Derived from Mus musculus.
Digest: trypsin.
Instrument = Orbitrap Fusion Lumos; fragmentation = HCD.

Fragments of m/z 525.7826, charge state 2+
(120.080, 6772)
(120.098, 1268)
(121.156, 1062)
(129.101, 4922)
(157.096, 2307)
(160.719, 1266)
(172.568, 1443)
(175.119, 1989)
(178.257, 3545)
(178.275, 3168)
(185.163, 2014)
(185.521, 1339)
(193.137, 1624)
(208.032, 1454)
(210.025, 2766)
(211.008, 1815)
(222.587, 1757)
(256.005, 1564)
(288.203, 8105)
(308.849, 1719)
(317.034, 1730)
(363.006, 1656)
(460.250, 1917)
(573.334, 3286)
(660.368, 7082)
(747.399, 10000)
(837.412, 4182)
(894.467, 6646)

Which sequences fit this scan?
GVFSSLGDLR
Confidence: 99%

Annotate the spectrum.
y7 = 747.399, y2 = 288.203, y6 = 660.368, immonium F = 120.080, y8 = 894.467, a2 = 129.101, y5 = 573.334, b2 = 157.096, y1 = 175.119, y4 = 460.250